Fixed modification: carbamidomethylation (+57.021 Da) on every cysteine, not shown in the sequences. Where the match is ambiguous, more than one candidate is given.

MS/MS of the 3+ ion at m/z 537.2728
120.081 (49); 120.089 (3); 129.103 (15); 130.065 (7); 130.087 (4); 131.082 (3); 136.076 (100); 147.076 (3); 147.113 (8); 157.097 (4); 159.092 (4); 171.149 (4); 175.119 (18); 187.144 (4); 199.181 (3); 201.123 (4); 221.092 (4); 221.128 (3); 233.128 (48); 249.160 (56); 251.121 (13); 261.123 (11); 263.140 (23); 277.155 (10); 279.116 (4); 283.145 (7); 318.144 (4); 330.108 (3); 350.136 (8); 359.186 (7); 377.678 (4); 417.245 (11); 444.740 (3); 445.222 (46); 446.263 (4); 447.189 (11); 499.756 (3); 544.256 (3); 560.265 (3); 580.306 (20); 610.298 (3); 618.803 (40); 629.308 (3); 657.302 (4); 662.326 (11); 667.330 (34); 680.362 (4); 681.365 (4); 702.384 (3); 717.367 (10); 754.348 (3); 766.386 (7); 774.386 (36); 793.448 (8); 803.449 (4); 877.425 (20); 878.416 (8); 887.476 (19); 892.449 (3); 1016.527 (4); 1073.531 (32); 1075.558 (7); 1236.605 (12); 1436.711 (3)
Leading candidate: LYPYGELGHYLER (near certain, 99%)
Mods: none; Molecular formula: C76H108N18O21; Calculated monoisotopic mass: 1608.7936 Da; Error: +1.8 ppm; Explained intensity: 66%; Protein: Protein-tyrosine kinase 2-beta (PTK2B, Q14289); Residues the ladder does not order: L1-Y2, L11-E12
Explained peaks: 136.076 (Y immonium), 175.119 (y1), 221.092 (int YG), 233.128 (int YP-CO), 249.160 (a2), 261.123 (int YP), 277.155 (b2), 318.144 (int PYG), 350.136 (int YGE), 359.186 (y5^2+), 417.245 (y3), 445.222 (y11^3+), 447.189 (int PYGE), 499.756 (y8-H2O^2+), 580.306 (y4), 610.298 (y10-NH3^2+), 618.803 (y10^2+), 667.330 (y11^2+), 717.367 (y5), 774.386 (y6), 887.476 (y7), 1016.527 (y8), 1073.531 (y9), 1236.605 (y10)

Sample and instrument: In terms of species, the sample is from Homo sapiens. Sample details: material: peripheral blood mononuclear cell nuclear extract; treatment: none (nuclear proteome); extract: nuclear extract, FASP digest; method: label-free, SAX fractionation; fraction: SAX pH 5. Fragmentation = HCD.